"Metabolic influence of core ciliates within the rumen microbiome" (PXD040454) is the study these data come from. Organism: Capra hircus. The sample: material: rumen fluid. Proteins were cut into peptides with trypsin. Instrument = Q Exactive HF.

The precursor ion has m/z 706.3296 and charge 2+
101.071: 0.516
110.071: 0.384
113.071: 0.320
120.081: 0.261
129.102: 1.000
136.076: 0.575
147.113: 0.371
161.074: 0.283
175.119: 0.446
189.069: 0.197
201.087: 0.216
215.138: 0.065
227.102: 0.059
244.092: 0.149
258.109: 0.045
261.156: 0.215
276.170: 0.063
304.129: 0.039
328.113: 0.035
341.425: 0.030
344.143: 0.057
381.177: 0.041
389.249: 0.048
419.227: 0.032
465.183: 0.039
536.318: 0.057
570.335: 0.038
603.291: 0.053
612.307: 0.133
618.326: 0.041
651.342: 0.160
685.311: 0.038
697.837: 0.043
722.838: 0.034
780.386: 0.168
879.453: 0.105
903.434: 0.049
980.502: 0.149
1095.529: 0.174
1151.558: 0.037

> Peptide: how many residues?
It contains 12 residues.

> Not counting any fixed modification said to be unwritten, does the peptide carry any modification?
Modifications to report: none.

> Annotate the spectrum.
{"y1": 147.113, "y2": 261.156, "y3": 389.249, "y4": 536.318, "y5": 651.342, "y6": 780.386, "y7": 879.453, "y8": 980.502, "y9": 1095.529, "b2": 189.069, "y1-H2O": 129.102, "y10-H2O(2+)": 603.291, "a2": 161.074, "internal VED": 344.143, "imm. Q": 101.071, "imm. F": 120.081}

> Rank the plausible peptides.
GMQDTVEDFKNK
Reliability: 99%
Other possibilities: none

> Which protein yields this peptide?
IF rod domain-containing protein (LOC108633262, A0A452FDX9), residues 241 to 252 (not unique: other genes encoding it, 1).